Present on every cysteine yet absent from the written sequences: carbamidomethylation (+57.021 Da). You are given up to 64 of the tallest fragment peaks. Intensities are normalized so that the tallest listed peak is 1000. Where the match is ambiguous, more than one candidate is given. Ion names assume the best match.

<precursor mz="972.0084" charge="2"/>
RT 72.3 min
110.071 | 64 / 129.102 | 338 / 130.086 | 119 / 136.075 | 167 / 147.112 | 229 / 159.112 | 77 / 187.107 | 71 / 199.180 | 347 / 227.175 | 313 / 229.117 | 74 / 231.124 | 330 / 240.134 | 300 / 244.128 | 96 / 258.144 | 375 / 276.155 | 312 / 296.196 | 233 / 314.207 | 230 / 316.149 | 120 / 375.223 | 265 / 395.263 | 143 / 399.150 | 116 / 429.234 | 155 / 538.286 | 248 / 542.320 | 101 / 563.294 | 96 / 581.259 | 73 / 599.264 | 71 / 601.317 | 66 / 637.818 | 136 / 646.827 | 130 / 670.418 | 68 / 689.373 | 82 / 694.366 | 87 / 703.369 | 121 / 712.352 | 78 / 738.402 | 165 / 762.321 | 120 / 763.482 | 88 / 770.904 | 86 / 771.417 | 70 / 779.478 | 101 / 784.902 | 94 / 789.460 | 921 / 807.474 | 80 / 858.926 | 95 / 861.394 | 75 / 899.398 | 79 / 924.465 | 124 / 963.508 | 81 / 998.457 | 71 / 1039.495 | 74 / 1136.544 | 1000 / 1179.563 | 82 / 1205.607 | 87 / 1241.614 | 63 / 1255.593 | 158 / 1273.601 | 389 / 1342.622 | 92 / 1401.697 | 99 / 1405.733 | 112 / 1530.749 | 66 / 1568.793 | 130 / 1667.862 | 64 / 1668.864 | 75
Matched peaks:
| m/z | ion |
|---|---|
| 147.112 | y1 +K |
| 276.155 | y2 +E |
| 375.223 | y3 +V |
| 538.286 | y4 +Y |
| 738.402 | y6 +SL |
| 924.465 | y8 +AD |
| 1039.495 | y9 +D |
| 1136.544 | y10 +P |
| 1273.601 | y11 +H |
| 1401.697 | y12 +K |
| 1530.749 | y13 +E |
| 858.926 | y15++ +SV |
| 227.175 | b2 +IL |
| 314.207 | b3 +S |
| 542.320 | b5 +VE |
| 670.418 | b6 +K |
| 807.474 | b7 +H |
| 1205.607 | b11 |
| 646.827 | b12++ +S |
| 1405.733 | b13 +L |
| 703.369 | b13++ |
| 1568.793 | b14 +Y |
| 784.902 | b14++ |
| 1667.862 | b15 +V |
| 129.102 | y1-H2O |
| 130.086 | y1-NH3 |
| 258.144 | y2-H2O |
| 1255.593 | y11-H2O |
| 296.196 | b3-H2O |
| 395.263 | b4-H2O |
| 789.460 | b7-H2O |
| 637.818 | b12-H2O++ |
| 694.366 | b13-H2O++ |
| 199.180 | a2 |
| 779.478 | a7 |
| 159.112 | internal SV-CO |
| 187.107 | internal SV |
| 229.117 | internal VE |
| 316.149 | internal SVE |
| 399.150 | internal PDAD |
| 429.234 | internal LSVE |
| 599.264 | internal PDADSL |
| 110.071 | immonium H |
| 136.075 | immonium Y |
| 1668.864 | b15 13C |
Putative IDs:
1) ILSVEKHPDADSLYVEK | very high
Modified residues: none; Chemical formula: C87H139N21O29; Monoisotopic mass: 1942.0048 Da; Share of listed intensity explained: 81%; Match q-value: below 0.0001; Organism: Mus musculus; Precursor neutral mass: 1942.002 Da; Stretches of unproven order: A10-D11

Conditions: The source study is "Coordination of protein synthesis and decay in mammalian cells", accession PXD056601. The sample was taken from Mus musculus. Digestion protease: trypsin. Mass spectrometer Orbitrap Exploris 480, fragmentation HCD.